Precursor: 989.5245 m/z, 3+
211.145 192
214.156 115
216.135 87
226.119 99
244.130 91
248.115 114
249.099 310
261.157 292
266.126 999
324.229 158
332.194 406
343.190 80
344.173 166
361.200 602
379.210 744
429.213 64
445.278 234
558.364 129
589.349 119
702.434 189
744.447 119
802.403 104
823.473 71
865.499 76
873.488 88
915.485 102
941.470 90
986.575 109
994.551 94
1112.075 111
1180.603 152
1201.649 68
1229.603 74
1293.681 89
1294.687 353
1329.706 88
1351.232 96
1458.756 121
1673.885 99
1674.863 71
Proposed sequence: HQIPIIYEGELSKEEDVLEWLIANK (very high, 99%)
Precursor mass error: +2.7 ppm
Intensity explained: 87%
Bonds covered: 18 of 24
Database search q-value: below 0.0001
Matched peaks: 211.15 is internal IP | 216.14 is internal SK | 244.13 is y2-NH3 | 248.12 is b2-H2O | 249.10 is b2-NH3 | 261.16 is y2 | 266.13 is b2 | 324.23 is internal IPI | 332.19 is y3 | 361.20 is b3-H2O | 379.21 is b3 | 429.21 is internal LEW | 445.28 is y4 | 558.36 is y5 | 589.35 is b5 | 702.43 is b6 | 744.45 is y6 | 865.50 is b7 | 873.49 is y7 | 941.47 is b16++ | 986.58 is y8 | 994.55 is b8 | 1112.08 is b19++ | 1180.60 is b10 | 1293.68 is b11 | 1294.69 is y22++ | 1329.71 is y11 | 1351.23 is y23++ | 1458.76 is y12 | 1673.89 is y14

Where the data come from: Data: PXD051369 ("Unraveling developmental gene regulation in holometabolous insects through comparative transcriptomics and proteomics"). Origin (species): Bombyx mori. The sample: material: whole animal; time: pupa, day 3 post-pupation; stage: pupa. Enzyme used for proteolysis: trypsin. For these measurements the instrument was Orbitrap Exploris 480 and fragmentation was done by HCD.